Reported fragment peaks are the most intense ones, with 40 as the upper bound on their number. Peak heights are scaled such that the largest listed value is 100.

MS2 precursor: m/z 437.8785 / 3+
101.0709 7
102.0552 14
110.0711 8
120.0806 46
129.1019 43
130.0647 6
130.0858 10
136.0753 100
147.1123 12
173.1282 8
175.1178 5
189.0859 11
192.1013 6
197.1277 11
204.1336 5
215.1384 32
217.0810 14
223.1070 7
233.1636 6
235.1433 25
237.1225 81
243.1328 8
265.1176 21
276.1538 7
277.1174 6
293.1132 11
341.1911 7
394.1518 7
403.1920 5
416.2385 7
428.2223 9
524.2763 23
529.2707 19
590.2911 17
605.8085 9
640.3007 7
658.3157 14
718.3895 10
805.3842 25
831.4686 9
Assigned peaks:
102.0552 E immonium
110.0711 H immonium
120.0806 F immonium
129.1019 y1-H2O
130.0858 y1-NH3
136.0753 Y immonium
147.1123 y1
189.0859 internal-TS
204.1336 y2
215.1384 internal-EI-CO
237.1225 a2
243.1328 internal-EI
265.1176 b2
277.1174 internal-FE
293.1132 internal-YE
341.1911 y3
403.1920 y7²⁺
428.2223 y4
529.2707 y5
640.3007 y6-H2O
658.3157 y6
805.3842 y7
Call: TYEIFETSHGK, probability 99%
PTMs: none; Calculated mass: 1310.6143 Da; Mass error: -0.5 ppm; Explained intensity: 73%; Source protein: Testis-specific serine/threonine-protein kinase 1 (TSSK1B, Q9BXA7); Protein's organism: Homo sapiens; Neutral mass: 1310.614 Da

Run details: Species: Homo sapiens. The sample: material: ejaculated spermatozoa. The digestion used trypsin. Fragmentation was carried out by HCD.